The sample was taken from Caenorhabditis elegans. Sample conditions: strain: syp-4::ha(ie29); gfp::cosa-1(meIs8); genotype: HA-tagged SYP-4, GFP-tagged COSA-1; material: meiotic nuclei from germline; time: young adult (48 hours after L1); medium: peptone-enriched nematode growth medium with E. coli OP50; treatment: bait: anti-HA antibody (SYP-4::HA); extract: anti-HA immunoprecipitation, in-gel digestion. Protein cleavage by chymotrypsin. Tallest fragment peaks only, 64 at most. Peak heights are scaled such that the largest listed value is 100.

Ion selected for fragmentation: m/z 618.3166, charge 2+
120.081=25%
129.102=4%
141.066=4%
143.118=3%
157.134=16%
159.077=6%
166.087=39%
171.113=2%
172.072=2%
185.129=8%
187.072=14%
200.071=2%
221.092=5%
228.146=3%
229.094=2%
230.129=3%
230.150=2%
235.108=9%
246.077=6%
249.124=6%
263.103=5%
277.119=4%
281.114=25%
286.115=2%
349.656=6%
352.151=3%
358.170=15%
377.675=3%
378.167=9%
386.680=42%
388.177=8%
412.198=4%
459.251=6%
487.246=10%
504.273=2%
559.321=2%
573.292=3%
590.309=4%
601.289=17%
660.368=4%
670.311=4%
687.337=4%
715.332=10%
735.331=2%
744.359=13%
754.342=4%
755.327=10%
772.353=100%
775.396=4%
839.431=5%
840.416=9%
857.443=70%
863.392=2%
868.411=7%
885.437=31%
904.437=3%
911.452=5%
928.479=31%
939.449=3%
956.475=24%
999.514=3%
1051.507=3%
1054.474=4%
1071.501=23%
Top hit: AIFEDTKNQGL (very likely)
Calculated mass: 1234.6194 Da
Protein: Alanine--glyoxylate aminotransferase 2, mitochondrial (CELE_T09B4.8, O02158)
Position in protein: 394-404
Precursor neutral mass: 1234.619 Da
Cleavage: one end was not made by the enzyme
Order not shown by the fragments: A1-I2, K7-L11
Assignments:
m/z 120.081: imm F
m/z 157.134: a2
m/z 171.113: y2-H2O
m/z 185.129: b2
m/z 559.321: y5
m/z 660.368: y6
m/z 775.396: y7
m/z 904.437: y8
m/z 1051.507: y9